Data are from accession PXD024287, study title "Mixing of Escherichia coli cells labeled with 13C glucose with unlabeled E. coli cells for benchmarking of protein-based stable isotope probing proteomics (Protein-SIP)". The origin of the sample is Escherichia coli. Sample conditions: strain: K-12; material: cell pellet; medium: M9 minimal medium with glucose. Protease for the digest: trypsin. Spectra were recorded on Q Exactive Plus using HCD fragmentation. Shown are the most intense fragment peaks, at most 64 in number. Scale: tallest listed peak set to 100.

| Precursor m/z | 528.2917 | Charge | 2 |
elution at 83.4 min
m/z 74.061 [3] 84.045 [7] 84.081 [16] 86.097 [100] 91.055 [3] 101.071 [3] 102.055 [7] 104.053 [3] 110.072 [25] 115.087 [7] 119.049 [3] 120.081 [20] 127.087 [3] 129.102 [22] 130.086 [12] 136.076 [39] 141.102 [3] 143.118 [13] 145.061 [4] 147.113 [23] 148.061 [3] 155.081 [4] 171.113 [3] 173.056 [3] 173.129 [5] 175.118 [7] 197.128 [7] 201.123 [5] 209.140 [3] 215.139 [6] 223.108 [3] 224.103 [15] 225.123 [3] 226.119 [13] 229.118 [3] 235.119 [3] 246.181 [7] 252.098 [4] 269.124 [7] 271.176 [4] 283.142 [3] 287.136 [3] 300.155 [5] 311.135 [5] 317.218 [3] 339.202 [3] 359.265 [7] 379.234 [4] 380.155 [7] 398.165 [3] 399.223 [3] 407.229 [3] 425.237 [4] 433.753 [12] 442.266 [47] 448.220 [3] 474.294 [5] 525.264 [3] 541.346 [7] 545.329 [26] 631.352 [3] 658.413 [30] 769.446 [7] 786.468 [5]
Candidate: N(+0.98)GPQLADLVK [almost certain]
PTMs: deamidation on N1
Elemental formula: C46H78N12O16
Theoretical neutral mass: 1054.5659 Da
Cleavages seen: 8 of 9
From protein: Glutamate--tRNA ligase (gltX, Q8XBN2)
Protein's organism: Escherichia coli
Measured neutral mass: 1054.569 Da
Order taken from the database: N1-G2
Peak annotations: imm Q-NH3 = 84.045; imm K-NH3 = 84.081; imm L/I = 86.097; imm Q = 101.071; internal GP-CO = 127.087; y1-H2O = 129.102; y1-NH3 = 130.086; a2 = 145.061; y1 = 147.113; internal GP = 155.081; b2 = 173.056; internal DL-CO = 201.123; internal PQ = 226.119; internal DL = 229.118; y2 = 246.181; b3-H2O = 252.098; internal GPQ = 283.142; internal LAD = 300.155; internal PQL = 339.202; y3 = 359.265; b4-H2O = 380.155; b4 = 398.165; internal ADLV = 399.223; y8-NH3++ = 433.753; y8++ = 442.266; y4 = 474.294; internal PQLAD = 525.264; y5 = 545.329; y6 = 658.413; y7-NH3 = 769.446; y7 = 786.468